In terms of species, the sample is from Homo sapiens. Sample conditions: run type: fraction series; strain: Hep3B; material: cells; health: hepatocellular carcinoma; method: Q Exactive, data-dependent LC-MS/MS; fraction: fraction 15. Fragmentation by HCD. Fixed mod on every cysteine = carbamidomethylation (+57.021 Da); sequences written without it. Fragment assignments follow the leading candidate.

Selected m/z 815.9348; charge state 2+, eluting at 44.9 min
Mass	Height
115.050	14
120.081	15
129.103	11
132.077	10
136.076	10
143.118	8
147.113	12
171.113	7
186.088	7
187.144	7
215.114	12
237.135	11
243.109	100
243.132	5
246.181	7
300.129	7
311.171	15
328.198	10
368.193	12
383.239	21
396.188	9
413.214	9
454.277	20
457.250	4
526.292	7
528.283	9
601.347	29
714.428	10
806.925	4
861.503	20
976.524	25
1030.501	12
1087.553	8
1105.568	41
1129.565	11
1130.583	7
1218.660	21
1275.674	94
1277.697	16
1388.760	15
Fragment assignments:
b2+: 115.050
imm(F): 120.081
y1-H2O+: 129.103
internal-IG-CO: 143.118
y1+: 147.113
internal-IG: 171.113
internal-GQ: 186.088
a3+: 215.114
internal-HV: 237.135
b3+: 243.109
internal-LE: 243.132
y2+: 246.181
y3+: 383.239
b5-NH3+: 396.188
b5+: 413.214
y4+: 454.277
b6+: 526.292
y5+: 601.347
y6+: 714.428
prec-H2O++: 806.925
y7+: 861.503
y8+: 976.524
y9-H2O+: 1087.553
y9+: 1105.568
y10+: 1218.660
y11+: 1275.674
y12+: 1388.760
Hits: {"GGQIGLEDFIFAHVK": 0.65, "GGQLGLEDFIFAHVK": 0.30}
I/L variants: identical fragment masses.
Neutral mass: 1629.855 Da